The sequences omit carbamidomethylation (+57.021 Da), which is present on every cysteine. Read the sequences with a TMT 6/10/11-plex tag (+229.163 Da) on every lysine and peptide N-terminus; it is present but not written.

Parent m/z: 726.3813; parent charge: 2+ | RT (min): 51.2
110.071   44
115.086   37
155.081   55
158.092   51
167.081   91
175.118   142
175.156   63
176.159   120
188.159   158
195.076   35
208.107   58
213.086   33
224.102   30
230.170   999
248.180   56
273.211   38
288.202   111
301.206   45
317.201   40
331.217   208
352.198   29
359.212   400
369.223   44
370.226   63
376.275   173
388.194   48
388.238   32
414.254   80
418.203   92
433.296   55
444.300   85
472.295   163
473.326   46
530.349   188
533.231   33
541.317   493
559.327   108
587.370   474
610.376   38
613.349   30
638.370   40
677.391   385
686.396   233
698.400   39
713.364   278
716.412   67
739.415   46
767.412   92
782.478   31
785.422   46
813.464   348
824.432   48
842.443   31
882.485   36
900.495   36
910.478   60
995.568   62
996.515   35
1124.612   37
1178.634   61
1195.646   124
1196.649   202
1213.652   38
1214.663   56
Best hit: ELS(+79.97)PEGPGK
Reliability: near certain
Chemical formula: C55[13C]8H105N12[15N]2O22P
Monoisotopic mass: 1450.7475 Da
Precursor mass error: +0.4 ppm
Matched intensity: 59%
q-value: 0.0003
Protein: Protein scribble homolog (SCRIB, Q14160)
Organism: Homo sapiens
Measured neutral mass: 1450.748 Da
Order taken from the database: none
Interpreted peaks:
376.275 y1
433.296 y2
530.349 y3
587.370 y4
716.412 y5
813.464 y6
359.212 b1
472.295 b2
698.400 y5-H2O
882.485 y7-H3PO4
995.568 y8-H3PO4
541.317 b3-H3PO4
638.370 b4-H3PO4
767.412 b5-H3PO4
824.432 b6-H3PO4
331.217 a1
444.300 a2
677.391 parent-H3PO4 2+
155.081 GP internal
230.170 intact tag

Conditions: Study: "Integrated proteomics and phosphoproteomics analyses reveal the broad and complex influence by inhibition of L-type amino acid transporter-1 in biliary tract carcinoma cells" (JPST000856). Organism(s): Homo sapiens. The protein sample was treated with trypsin for digestion. MS/MS acquired on Q Exactive.